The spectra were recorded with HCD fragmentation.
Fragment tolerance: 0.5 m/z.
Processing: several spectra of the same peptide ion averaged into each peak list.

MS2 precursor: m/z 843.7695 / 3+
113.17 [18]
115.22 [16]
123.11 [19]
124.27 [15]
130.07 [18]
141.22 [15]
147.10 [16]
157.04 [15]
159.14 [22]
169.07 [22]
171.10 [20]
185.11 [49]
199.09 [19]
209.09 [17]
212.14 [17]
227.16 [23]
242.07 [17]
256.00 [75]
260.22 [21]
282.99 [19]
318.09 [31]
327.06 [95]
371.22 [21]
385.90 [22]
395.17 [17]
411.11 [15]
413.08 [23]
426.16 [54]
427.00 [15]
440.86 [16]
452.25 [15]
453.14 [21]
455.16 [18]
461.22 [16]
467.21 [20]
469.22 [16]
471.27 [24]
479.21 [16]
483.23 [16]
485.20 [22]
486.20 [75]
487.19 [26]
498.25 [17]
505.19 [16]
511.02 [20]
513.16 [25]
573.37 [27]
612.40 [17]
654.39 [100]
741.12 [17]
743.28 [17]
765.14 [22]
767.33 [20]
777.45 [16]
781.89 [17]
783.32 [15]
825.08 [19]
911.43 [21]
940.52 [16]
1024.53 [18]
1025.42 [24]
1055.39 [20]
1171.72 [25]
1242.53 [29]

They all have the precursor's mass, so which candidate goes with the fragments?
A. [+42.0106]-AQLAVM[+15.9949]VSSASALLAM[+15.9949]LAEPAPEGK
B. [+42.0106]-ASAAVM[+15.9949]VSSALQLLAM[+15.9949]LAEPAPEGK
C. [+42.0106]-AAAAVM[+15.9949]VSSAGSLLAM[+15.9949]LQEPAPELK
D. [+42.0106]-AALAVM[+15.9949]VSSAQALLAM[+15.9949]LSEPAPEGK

Option C. Per candidate, the matched b and y ions number 5 for A, 3 for B, 15 for C and 3 for D.

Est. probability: 99%
Annotated peaks: [(147.10, "y1"), (260.22, "y2"), (486.20, "y4"), (654.39, "y6"), (783.32, "y7"), (911.43, "y8"), (1024.53, "y9"), (1171.72, "y10"), (1242.53, "y11"), (185.11, "b2"), (256.00, "b3"), (327.06, "b4"), (426.16, "b5"), (573.37, "b6"), (130.07, "y1-17"), (242.07, "y2-18"), (371.22, "y3-18"), (469.22, "y4-17"), (157.04, "a2"), (427.00, "b5 13C"), (487.19, "y4 13C")]